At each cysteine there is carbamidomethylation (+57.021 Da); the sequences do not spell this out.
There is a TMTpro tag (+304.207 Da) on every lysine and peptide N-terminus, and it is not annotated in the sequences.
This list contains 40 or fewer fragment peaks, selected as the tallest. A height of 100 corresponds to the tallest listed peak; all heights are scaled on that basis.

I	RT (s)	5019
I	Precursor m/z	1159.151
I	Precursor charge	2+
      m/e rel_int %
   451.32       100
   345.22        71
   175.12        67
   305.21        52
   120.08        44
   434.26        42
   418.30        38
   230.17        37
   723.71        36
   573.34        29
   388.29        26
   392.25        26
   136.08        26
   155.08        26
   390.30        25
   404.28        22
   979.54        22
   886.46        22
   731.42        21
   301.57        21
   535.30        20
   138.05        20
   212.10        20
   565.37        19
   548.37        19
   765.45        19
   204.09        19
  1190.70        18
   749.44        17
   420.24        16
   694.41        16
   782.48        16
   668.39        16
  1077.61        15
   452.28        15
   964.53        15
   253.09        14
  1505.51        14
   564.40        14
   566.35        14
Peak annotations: 175.12 -> y1 +R | 345.22 -> y3 +IG | 573.34 -> y5 +LD | 886.46 -> y8 +PTD | 434.26 -> b1 +E | 535.30 -> b2 +T | 749.44 -> b4 +TI | 964.53 -> b6 +SQ | 1077.61 -> b7 +L | 1190.70 -> b8 +L | 731.42 -> b4-H2O | 305.21 -> cleaved tag
Assignment: ETTISQLLIQPTDLDIGR
Assignment confidence: 99%
PTMs: only the fixed ones
Matched intensity: 36%
Bonds covered: 10 of 17
Protein: Kin of IRRE-like protein 1 (Kirrel1, Q6X936)
Position in protein: 211-228
Organism: Rattus norvegicus
Stretches of unproven order: T3-I4, S5-Q6, I9-Q10, P11-D13, L14-D15, I16-G17

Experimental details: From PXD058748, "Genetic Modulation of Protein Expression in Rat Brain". The specimen is from Rattus norvegicus. Conditions of this sample: material: whole brain. For digestion, trypsin was used. Data were collected with HCD fragmentation on Orbitrap Fusion.